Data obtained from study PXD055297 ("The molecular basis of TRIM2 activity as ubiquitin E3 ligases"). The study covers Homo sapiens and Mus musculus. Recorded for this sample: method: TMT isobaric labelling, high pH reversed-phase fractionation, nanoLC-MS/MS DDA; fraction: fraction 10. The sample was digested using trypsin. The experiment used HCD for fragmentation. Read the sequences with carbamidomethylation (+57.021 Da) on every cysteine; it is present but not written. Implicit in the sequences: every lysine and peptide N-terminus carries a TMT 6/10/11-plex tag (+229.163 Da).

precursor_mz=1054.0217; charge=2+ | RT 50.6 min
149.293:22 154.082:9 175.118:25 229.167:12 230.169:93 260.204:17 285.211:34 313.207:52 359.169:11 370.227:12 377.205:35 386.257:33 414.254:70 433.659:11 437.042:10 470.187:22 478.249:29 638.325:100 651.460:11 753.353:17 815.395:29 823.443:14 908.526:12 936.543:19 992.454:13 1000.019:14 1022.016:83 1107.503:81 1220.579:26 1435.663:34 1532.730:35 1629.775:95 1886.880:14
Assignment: M[+15.9949]TPPGGTLPGAEDVYGGSR
Chance of being right: 99%
Runners-up: none in contention
Modified residues: oxidation on M1
Chemical formula: C87[13C]4H144N23[15N]O31S
Theoretical neutral mass: 2106.0255 Da
Mass error: +1.6 ppm
Share of listed intensity explained: 74%
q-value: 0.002
Observed mass: 2106.029 Da
Interpreted peaks: 175.118 (y1), 230.169 (intact tag), 359.169 (y4-NH3), 377.205 (b1), 414.254 (b2-CH4SO), 470.187 (internal PGAED), 478.249 (b2), 638.325 (y6), 753.353 (y7), 815.395 (y17 2+), 823.443 (b7-CH4SO), 992.454 (y10-H2O), 1022.016 (precursor-CH4SO 2+), 1107.503 (y11), 1220.579 (y12), 1435.663 (y15), 1532.730 (y16), 1629.775 (y17)